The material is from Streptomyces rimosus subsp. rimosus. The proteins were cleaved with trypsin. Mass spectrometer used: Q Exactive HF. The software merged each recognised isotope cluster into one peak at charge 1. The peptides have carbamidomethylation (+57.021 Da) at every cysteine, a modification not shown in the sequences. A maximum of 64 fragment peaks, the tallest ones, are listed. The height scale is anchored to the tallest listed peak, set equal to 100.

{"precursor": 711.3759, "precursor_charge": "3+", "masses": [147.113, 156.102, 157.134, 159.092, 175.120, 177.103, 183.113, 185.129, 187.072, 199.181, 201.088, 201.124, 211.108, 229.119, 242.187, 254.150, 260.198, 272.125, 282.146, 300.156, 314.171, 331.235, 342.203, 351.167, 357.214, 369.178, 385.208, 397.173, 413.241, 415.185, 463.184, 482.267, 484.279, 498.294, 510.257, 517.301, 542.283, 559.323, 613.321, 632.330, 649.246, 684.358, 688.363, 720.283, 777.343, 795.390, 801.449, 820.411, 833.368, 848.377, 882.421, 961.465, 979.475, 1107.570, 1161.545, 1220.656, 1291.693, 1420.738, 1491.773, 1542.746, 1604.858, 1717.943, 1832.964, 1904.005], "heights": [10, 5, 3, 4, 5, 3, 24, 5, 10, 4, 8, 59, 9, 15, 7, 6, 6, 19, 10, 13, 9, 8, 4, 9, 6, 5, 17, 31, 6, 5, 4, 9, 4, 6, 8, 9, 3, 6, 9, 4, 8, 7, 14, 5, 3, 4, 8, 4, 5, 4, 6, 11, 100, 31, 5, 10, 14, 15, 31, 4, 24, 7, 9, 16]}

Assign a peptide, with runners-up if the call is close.
EVADIIAEALKPSYDADALK
Reliability: confident

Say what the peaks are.
y9: 979.475
a2: 201.124
b4-H2O: 397.173
y10: 1107.570
y14: 1491.773
y15: 1604.858
AEA internal: 272.125
IAEA internal: 385.208
y18: 1904.005
b2: 229.119
y13: 1420.738
y12: 1291.693
b3: 300.156
y9-H2O: 961.465
y11: 1220.656
AD internal: 187.072
b3-H2O: 282.146
y1: 147.113
y5: 517.301
b2-H2O: 211.108
IAE internal: 314.171
y17: 1832.964
y3: 331.235
AE internal: 201.088
PSYDAD internal: 649.246
b5-H2O: 510.257
y16: 1717.943
y2-H2O: 242.187
y8: 882.421
ADII internal: 413.241
y2: 260.198
IA internal: 185.129
b4: 415.185
PSYD internal: 463.184
y7: 795.390
y6: 632.330
DII internal: 342.203
IA-CO internal: 157.134

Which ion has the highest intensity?
m/z: 979.475 | Ion: y9 | Description: the last 9 residues (PSYDADALK), charge 1+

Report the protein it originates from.
Serine hydroxymethyltransferase (glyA1, A0ABY3YXY0), residues 384 to 403.

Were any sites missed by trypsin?
Missed cleavages: none.